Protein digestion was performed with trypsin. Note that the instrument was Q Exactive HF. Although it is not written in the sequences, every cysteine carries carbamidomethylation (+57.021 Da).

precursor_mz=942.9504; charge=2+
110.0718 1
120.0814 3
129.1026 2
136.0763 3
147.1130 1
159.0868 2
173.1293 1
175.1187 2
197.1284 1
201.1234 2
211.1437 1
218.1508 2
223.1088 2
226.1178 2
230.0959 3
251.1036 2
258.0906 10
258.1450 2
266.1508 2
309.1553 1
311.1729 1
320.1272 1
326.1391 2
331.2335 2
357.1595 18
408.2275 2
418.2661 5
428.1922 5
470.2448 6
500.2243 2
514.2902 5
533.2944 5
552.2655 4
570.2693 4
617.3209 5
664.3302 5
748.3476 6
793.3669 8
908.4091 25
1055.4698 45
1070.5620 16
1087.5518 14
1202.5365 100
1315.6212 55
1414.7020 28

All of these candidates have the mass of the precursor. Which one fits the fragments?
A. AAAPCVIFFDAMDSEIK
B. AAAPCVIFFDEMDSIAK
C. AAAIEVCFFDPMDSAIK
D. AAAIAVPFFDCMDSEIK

Candidate B. The b and y ion matches total 9 for A, 14 for B, 5 for C and 1 for D.

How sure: 99%
Peak annotations: 120.0814 -> immonium F, 129.1026 -> y1-H2O, 147.1130 -> y1, 201.1234 -> y2-NH3, 218.1508 -> y2, 230.0959 -> int(PC-CO), 258.0906 -> int(PC), 311.1729 -> b4, 331.2335 -> y3, 357.1595 -> int(PCV), 408.2275 -> int(IFF), 418.2661 -> y4, 470.2448 -> int(PCVI), 533.2944 -> y5, 552.2655 -> b6-H2O, 570.2693 -> b6, 664.3302 -> y6, 793.3669 -> y7, 908.4091 -> y8, 1055.4698 -> y9, 1202.5365 -> y10, 1315.6212 -> y11, 1414.7020 -> y12